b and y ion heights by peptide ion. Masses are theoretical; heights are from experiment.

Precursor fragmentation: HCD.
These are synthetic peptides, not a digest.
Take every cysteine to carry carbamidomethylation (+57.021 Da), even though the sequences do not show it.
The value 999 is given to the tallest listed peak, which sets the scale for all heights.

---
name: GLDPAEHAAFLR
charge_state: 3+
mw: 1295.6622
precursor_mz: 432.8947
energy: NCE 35
x: [171.113, 175.119, 218.139, 286.140, 288.203, 357.706, 422.227, 435.271, 457.746, 506.272, 563.786, 577.346, 714.405, 843.447, 914.484]
rel_int: [584, 295, 9, 134, 80, 649, 166, 196, 392, 999, 156, 847, 642, 371, 259]
assignment: ["b2", "y1", "y3^2", "b3", "y2", "y6^2", "y7^2", "y3", "y8^2", "y9^2", "y10^2", "y5", "y6", "y7", "y8"]

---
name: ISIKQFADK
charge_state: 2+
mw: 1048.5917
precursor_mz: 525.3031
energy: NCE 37
x: [147.113, 201.123, 262.140, 314.207, 333.177, 368.703, 425.245, 442.302, 468.761, 480.245, 570.361, 608.304, 717.429, 736.399, 788.466, 849.483, 903.493, 936.515]
rel_int: [515, 405, 395, 16, 226, 238, 153, 22, 528, 519, 94, 570, 28, 999, 42, 313, 43, 565]
assignment: ["y1", "b2", "y2", "b3", "y3", "y6^2", "y7^2", "b4", "y8^2", "y4", "b5", "y5", "b6", "y6", "b7", "y7", "b8", "y8"]

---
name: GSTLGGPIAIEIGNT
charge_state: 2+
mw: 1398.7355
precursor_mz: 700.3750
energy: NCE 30
x: [120.066, 145.061, 234.108, 246.108, 291.130, 359.193, 404.214, 416.214, 473.235, 533.257, 570.288, 646.341, 683.372, 717.378, 754.409, 867.493, 927.515, 984.536, 996.536, 1041.557, 1109.620]
rel_int: [719, 79, 964, 631, 434, 313, 999, 216, 193, 546, 90, 337, 280, 169, 491, 330, 134, 81, 496, 68, 159]
assignment: ["y1", "b2", "y2", "b3", "y3", "b4", "y4", "b5", "b6", "y5", "b7", "y6", "b8", "y7", "b9", "b10", "y9", "y10", "b11", "y11", "b12"]

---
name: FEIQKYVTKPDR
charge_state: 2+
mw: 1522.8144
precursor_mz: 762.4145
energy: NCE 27
x: [175.119, 277.118, 387.199, 390.202, 503.788, 515.294, 518.261, 567.817, 616.341, 624.359, 646.356, 688.880, 715.410, 809.419, 878.473, 908.488, 1006.568, 1009.535, 1134.627, 1137.630, 1247.711, 1349.710]
rel_int: [392, 632, 491, 194, 105, 176, 137, 174, 343, 804, 103, 164, 445, 201, 999, 160, 589, 98, 258, 98, 103, 273]
assignment: ["y1", "b2", "y3", "b3", "y8^2", "y4", "b4", "y9^2", "y5", "y10^2", "b5", "y11^2", "y6", "b6", "y7", "b7", "y8", "b8", "y9", "b9", "y10", "b11"]

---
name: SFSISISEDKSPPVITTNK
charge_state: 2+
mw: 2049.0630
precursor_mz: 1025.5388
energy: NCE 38
x: [147.113, 235.108, 261.156, 322.140, 362.203, 463.251, 522.256, 576.335, 772.456, 869.509, 956.541, 1181.568, 1415.738]
rel_int: [163, 592, 291, 574, 286, 298, 62, 249, 163, 999, 239, 165, 58]
assignment: ["y1", "b2", "y2", "b3", "y3", "y4", "b5", "y5", "y7", "y8", "y9", "b11", "y13"]